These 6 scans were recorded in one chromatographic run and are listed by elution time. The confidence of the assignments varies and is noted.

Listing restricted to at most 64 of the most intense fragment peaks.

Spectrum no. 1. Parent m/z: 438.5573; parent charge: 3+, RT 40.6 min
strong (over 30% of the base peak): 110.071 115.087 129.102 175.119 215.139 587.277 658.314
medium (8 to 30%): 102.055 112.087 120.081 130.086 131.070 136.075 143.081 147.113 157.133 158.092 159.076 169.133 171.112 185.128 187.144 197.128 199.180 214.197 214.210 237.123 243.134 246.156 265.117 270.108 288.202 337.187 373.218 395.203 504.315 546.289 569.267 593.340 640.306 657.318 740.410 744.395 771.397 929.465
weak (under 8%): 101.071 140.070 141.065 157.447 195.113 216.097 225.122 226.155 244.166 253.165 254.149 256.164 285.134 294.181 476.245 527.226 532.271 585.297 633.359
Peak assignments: 175.12 (y_1+), 246.16 (y_2+), 476.25 (y_4+), 587.28 (y_5+), 658.31 (y_6+), 771.40 (y_7+), 929.47 (y_9+), 143.08 (b_2+), 256.16 (b_3+), 158.09 (y_1-NH3+), 569.27 (y_5-H2O+), 285.13 (y_5-H2O++), 640.31 (y_6-H2O+), 115.09 (a_2+), 102.06 (immonium E), 112.09 (immonium R-NH3)
Matches:
1. AALEGTLAE[Dehydrated]TEAR: likely
2. AALEGTLAET[Dehydrated]EAR: unlikely
Same sequence; the site is what is uncertain.
Species: Mus musculus | Precursor neutral mass: 1312.650 Da

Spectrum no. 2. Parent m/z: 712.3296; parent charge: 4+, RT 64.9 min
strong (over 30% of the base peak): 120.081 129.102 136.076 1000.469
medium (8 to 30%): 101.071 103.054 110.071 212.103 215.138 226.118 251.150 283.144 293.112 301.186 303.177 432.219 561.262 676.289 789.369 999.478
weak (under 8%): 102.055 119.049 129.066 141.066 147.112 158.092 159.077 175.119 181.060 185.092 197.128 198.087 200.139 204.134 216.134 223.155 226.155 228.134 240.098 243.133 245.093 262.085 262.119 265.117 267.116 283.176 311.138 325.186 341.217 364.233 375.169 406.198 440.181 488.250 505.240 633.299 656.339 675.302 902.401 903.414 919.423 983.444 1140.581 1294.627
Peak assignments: 175.12 (y_1+), 303.18 (y_2+), 432.22 (y_3+), 561.26 (y_4+), 676.29 (y_5+), 789.37 (y_6+), 903.41 (y_7+), 1000.47 (y_8+), 262.12 (b_2+), 505.24 (b_4+), 633.30 (b_5+), 919.42 (b_8+), 158.09 (y_1-NH3+), 983.44 (y_8-NH3+), 245.09 (b_2-NH3+), 902.40 (b_8-NH3+), 141.07 (internal-SA-H2O), 159.08 (internal-SA), 200.14 (internal-LN-CO), 212.10 (internal-PN), 215.14 (internal-EI-CO), 228.13 (internal-LN), 243.13 (internal-EI), 262.09 (internal-NM[Oxidation]), 265.12 (internal-YE-CO), 283.14 (internal-FY-CO), 293.11 (internal-YE), 311.14 (internal-FY), 325.19 (internal-PNL), 341.22 (internal-ILN), 375.17 (internal-LNM[Oxidation]), 406.20 (internal-YEI), 440.18 (internal-FYE), 488.25 (internal-ILNM[Oxidation]), 101.07 (immonium Q), 102.06 (immonium E), 120.08 (immonium F), 136.08 (immonium Y)
Matches:
1. FNKDQQSAFYEILNM[Oxidation]PNLN[Deamidated]EEQR isolated at M+1: likely
2. FNKDQQSAFYEILN[Deamidated]M[Oxidation]PNLN[Deamidated]EEQR: unlikely
Species: Staphylococcus aureus | Precursor neutral mass: 2845.289 Da (M+1 peak)

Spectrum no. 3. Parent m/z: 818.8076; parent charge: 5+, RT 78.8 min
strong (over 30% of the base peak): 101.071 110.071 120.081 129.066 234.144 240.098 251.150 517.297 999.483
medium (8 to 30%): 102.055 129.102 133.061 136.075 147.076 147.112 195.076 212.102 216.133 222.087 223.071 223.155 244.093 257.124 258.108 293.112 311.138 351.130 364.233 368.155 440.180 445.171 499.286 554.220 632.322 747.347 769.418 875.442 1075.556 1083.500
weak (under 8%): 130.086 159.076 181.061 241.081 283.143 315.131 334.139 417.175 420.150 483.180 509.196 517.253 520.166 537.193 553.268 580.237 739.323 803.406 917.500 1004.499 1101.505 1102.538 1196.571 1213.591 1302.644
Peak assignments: 147.11 (y_1+), 234.14 (y_2+), 517.30 (y_5+), 632.32 (y_6+), 747.35 (y_7+), 875.44 (y_8+), 1075.56 (y_10+), 258.11 (b_2+), 129.10 (y_1-H2O+), 130.09 (y_1-NH3+), 216.13 (y_2-H2O+), 499.29 (y_5-H2O+), 240.10 (b_2-H2O+), 241.08 (b_2-NH3+), 368.16 (b_3-H2O+), 483.18 (b_4-H2O+), 554.22 (b_5-H2O+), 102.06 (a_1+), 212.10 (internal-PN), 223.16 (internal-LH-CO), 244.09 (internal-QN[Deamidated]), 251.15 (internal-LH), 257.12 (internal-QQ), 283.14 (internal-FY-CO), 293.11 (internal-YE), 311.14 (internal-FY), 315.13 (internal-QN[Deamidated]A), 334.14 (internal-N[Deamidated]AF), 364.23 (internal-ILH), 440.18 (internal-FYE), 101.07 (immonium Q), 110.07 (immonium H), 120.08 (immonium F), 136.08 (immonium Y)
Matches:
1. EQQN[Deamidated]AFYEILHLPNLTEEQRN[Deamidated]GFIQSLKDDPSVSK: unlikely
2. EQQNAFYEILHLPN[Deamidated]LTEEQRN[Deamidated]GFIQSLKDDPSVSK: unlikely
3. EQQNAFYEILHLPNLTEEQRN[Deamidated]GFIQ[Deamidated]SLKDDPSVSK: unlikely
Same sequence; the site is what is uncertain.
Precursor neutral mass: 4089.002 Da

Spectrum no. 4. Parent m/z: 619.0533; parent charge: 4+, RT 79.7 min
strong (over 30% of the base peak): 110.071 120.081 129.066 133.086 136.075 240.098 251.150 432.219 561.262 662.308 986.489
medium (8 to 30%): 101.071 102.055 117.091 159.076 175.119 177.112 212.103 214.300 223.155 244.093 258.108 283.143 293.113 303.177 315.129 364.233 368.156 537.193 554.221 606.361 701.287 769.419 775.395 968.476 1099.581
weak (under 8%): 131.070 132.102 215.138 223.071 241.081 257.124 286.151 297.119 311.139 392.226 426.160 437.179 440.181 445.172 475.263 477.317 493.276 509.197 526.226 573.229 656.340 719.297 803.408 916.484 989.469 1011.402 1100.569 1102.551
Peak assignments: 175.12 (y_1+), 303.18 (y_2+), 432.22 (y_3+), 561.26 (y_4+), 662.31 (y_5+), 775.40 (y_6+), 986.49 (y_8+), 1099.58 (y_9+), 258.11 (b_2+), 719.30 (b_6+), 1011.40 (b_8+), 286.15 (y_2-NH3+), 968.48 (y_8-H2O+), 240.10 (b_2-H2O+), 241.08 (b_2-NH3+), 368.16 (b_3-H2O+), 554.22 (b_5-H2O+), 701.29 (b_6-H2O+), 102.06 (a_1+), 212.10 (internal-PN), 215.14 (internal-LT), 223.16 (internal-LH-CO), 244.09 (internal-QN[Deamidated]), 251.15 (internal-LH), 257.12 (internal-QQ), 283.14 (internal-FY-CO), 293.11 (internal-YE), 311.14 (internal-FY), 315.13 (internal-QN[Deamidated]A), 364.23 (internal-ILH), 440.18 (internal-FYE), 477.32 (internal-ILHL), 493.28 (internal-EILH), 101.07 (immonium Q), 110.07 (immonium H), 120.08 (immonium F), 136.08 (immonium Y)
Matches:
1. EQQN[Deamidated]AFYEILHLPNLTEEQR: probable
Elemental formula: C109H165N29O37 | Calculated monoisotopic mass: 2472.1921 Da | Species: Staphylococcus aureus | Precursor neutral mass: 2472.184 Da

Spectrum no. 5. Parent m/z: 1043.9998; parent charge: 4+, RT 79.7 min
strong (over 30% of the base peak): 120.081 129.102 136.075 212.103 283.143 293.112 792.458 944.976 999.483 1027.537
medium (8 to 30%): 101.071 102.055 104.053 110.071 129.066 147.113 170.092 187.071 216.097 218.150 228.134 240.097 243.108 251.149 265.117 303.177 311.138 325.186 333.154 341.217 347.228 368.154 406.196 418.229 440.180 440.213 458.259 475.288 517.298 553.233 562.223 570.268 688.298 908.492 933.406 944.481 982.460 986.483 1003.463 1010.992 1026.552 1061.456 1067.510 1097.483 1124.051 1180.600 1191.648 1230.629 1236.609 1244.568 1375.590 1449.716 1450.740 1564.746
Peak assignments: 147.11 (y_1+), 347.23 (y_3+), 475.29 (y_4+), 792.46 (y_7+), 1191.65 (y_10+), 1449.72 (y_12+), 1564.75 (y_13+), 944.98 (y_16++), 1067.51 (y_18++), 1124.05 (y_19++), 1180.60 (y_20++), 187.07 (b_2+), 562.22 (b_5+), 933.41 (b_8+), 1061.46 (b_9+), 129.10 (y_1-H2O+), 458.26 (y_4-NH3+), 1236.61 (y_21-NH3++), 325.19 (internal-PNL), 333.15 (internal-NAF), 341.22 (internal-ILN), 406.20 (internal-YEI), 440.18 (internal-FYE), 440.21 (internal-PNLN[Deamidated]), 101.07 (immonium Q), 102.06 (immonium E), 104.05 (immonium M), 120.08 (immonium F), 136.08 (immonium Y)
Matches:
1. ADNNFNKEQQNAFYEILNMPNLN[Deamidated]EEQRN[Deamidated]GFIQSLK: likely
2. ADNNFNKEQQNAFYEILNMPN[Deamidated]LNEEQRN[Deamidated]GFIQSLK: unlikely
Same sequence; the site is what is uncertain.
Precursor neutral mass: 4171.970 Da

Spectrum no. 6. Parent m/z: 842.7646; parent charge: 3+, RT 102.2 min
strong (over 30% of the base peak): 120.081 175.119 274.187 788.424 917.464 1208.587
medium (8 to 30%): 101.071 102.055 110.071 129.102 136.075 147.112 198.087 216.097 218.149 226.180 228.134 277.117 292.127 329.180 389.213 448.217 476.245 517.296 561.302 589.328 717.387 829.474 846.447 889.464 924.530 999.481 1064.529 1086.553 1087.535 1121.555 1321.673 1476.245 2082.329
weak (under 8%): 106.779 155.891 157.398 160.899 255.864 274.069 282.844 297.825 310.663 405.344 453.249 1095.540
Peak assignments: 175.12 (y_1+), 274.19 (y_2+), 389.21 (y_3+), 476.25 (y_4+), 589.33 (y_5+), 717.39 (y_6+), 788.42 (y_7+), 917.46 (y_8+), 1064.53 (y_9+), 1121.56 (y_10+), 1208.59 (y_11+), 1321.67 (y_12+), 448.22 (b_4+), 561.30 (b_5+), 1087.54 (b_10-H2O+), 198.09 (internal-SQ-H2O), 216.10 (internal-SQ), 228.13 (internal-VQ), 277.12 (internal-FE), 292.13 (internal-SGF), 329.18 (internal-QLS), 101.07 (immonium Q), 102.06 (immonium E), 120.08 (immonium F), 136.08 (immonium Y)
Matches:
1. YGVQLSQIQ[Deamidated]SVISGFEAQLSDVR isolated at M+1: likely
2. YGVQLSQ[Deamidated]IQSVISGFEAQLSDVR isolated at M+1: unlikely
Species: Mus musculus | Precursor neutral mass: 2525.272 Da (M+1 peak)

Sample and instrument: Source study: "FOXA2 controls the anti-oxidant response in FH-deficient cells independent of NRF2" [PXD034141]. This one is from Mus musculus. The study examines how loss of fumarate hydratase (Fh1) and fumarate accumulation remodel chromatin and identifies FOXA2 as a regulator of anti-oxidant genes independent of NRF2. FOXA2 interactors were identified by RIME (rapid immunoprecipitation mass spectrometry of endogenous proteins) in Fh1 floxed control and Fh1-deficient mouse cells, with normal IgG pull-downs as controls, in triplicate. The sample: strain: Fh1fl/fl cell line; material: cells; genotype: wild type (Fh1 floxed); time: 48 hours culture; extract: RIME immunoprecipitation, on-bead tryptic digest. Peptides were generated by digestion with trypsin. Precursors were fragmented using HCD; instrument: Q Exactive HF.